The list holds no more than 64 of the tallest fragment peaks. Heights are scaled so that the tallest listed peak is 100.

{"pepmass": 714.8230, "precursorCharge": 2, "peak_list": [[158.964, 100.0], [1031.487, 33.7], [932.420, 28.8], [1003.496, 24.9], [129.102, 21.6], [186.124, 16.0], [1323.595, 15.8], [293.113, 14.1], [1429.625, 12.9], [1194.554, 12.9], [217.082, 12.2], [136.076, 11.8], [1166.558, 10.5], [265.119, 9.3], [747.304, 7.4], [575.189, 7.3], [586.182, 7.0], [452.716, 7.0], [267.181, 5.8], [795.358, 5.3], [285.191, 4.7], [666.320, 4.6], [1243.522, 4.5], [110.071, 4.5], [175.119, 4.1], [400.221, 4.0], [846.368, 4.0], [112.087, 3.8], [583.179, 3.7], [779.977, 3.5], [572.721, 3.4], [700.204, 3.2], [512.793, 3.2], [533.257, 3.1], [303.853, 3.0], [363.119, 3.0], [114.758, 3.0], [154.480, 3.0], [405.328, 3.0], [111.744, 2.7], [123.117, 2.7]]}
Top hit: GKVDEHEHVYES (prob. 99%)
Calculated monoisotopic mass: 1427.6317 Da
Precursor mass error: -0.2 ppm
Backbone bonds with an ion: 9 of 11
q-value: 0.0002
Taxon: Candidatus Nitrosocaldus
Neutral mass: 1427.631 Da
Order not fixed by the main ion series: G1-K2, E5-H6
Ions assigned: 1031.487 b9, 932.420 b8, 1003.496 a9, 186.124 b2, 1323.595 b11, 1194.554 b10, 217.082 y2-H2O, 136.076 immonium Y, 1166.558 a10, 267.181 b3-H2O, 795.358 b7, 285.191 b3, 666.320 b6, 1243.522 y10, 110.071 immonium H, 400.221 b4

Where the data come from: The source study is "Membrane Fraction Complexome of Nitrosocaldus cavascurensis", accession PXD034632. Organism(s): Candidatus Nitrosocaldus cavascurensis. Sample details: material: cell membrane fraction; medium: freshwater medium with 1 mM ammonium chloride and 1 mM pyruvate; setting: bioreactor batch culture at 68 °C, pH 7.0; extract: n-dodecyl-beta-D-maltoside solubilized membrane proteins, blue-native PAGE gel bands. Proteins were proteolysed with trypsin. For these measurements the instrument was Q Exactive HF. The software merged each recognised isotope cluster into one peak at charge 1.